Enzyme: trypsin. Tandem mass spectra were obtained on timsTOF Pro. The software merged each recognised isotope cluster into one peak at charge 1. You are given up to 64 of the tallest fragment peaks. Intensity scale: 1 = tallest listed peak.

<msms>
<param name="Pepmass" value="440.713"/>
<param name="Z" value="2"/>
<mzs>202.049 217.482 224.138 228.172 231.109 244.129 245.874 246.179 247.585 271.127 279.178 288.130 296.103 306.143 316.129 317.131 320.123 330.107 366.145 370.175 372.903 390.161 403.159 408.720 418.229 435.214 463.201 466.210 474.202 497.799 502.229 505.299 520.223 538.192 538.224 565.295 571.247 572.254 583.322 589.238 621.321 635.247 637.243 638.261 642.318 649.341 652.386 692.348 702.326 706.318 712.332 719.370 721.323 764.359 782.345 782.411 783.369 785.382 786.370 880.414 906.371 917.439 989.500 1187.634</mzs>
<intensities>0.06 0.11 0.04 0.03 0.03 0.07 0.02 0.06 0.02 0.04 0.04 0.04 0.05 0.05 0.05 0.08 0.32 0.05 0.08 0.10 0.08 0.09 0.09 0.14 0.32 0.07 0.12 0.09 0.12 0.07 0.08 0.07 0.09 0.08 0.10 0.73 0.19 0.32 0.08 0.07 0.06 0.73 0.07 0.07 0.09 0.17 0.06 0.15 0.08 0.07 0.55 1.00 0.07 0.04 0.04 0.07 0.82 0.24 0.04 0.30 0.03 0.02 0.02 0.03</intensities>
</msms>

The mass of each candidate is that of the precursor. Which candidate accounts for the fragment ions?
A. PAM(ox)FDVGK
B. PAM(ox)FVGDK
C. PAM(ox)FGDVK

Candidate C. The counts of b and y ions that match are 6 for A, 6 for B and 9 for C.

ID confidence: 99%
Peak identities:
228.172: y2-H2O
246.179: y2
316.129: b3
320.123: FGD internal
366.145: AM(ox)F internal
418.229: y4
463.201: b4
520.223: b5
565.295: y5
571.247: b6-CH4SO
635.247: b6
712.332: y6
719.370: y7-CH4SO
783.369: y7